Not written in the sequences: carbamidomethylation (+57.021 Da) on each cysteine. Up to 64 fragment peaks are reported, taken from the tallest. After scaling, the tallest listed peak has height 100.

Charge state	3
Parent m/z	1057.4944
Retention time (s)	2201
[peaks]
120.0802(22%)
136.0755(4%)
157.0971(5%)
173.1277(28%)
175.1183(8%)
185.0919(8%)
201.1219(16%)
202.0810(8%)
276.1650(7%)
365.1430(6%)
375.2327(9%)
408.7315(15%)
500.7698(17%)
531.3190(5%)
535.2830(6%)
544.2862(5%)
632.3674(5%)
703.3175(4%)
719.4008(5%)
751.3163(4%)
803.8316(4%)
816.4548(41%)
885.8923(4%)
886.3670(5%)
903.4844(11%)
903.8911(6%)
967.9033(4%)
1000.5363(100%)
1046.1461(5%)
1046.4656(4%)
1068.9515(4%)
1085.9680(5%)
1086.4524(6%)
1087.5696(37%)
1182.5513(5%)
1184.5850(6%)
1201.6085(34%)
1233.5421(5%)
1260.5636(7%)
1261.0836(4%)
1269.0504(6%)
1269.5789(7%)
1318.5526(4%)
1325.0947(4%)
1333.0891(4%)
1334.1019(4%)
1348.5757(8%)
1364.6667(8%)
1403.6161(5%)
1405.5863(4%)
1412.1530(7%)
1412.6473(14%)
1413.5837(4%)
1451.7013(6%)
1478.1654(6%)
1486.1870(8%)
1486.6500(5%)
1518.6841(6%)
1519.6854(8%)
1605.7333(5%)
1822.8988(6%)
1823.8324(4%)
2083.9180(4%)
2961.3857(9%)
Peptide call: SLFGTQSSSSHGGN[+0.9840]GISNSYNSPSPSTGVVTR
Match confidence: 0.98
Elemental formula: C131H204N40O52; Monoisotopic mass: 3169.4548 Da; Explained intensity: 81%; Bonds covered: 20 of 31
Ions assigned:
ion	m/z
immonium F	120.0802
immonium Y	136.0755
internal-GV	157.0971
a2	173.1277
y1	175.1183
internal-SP	185.0919
b2	201.1219
internal-SN	202.0810
y2	276.1650
internal-NSY	365.1430
y3	375.2327
y8^2+	408.7315
y10^2+	500.7698
y5	531.3190
y11-H2O^2+	535.2830
y11^2+	544.2862
y6	632.3674
y7	719.4008
b16-NH3^2+	751.3163
y8	816.4548
y9	903.4844
b19^2+	903.8911
y10	1000.5363
b22^2+	1085.9680
y11	1087.5696
y12-NH3	1184.5850
y12	1201.6085
b13	1233.5421
y26-NH3^2+	1260.5636
y27^2+	1333.0891
b14	1348.5757
y13	1364.6667
y29-NH3^2+	1403.6161
b15	1405.5863
y29^2+	1412.1530
y29^2+ M+1	1412.6473
y14	1451.7013
b16	1518.6841
b16 M+1	1519.6854
y18	1822.8988

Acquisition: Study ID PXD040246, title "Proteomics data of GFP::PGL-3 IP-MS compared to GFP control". The sample derives from Caenorhabditis elegans. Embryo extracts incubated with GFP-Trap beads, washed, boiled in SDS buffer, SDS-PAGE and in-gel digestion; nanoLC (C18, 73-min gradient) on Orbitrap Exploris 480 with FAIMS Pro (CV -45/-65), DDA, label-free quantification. The sample: material: embryos; treatment: heat stress (26 °C); extract: GFP-Trap immunoprecipitation. Protease used: trypsin. The peptide ions were fragmented by HCD; the mass spectrometer was Orbitrap Exploris 480.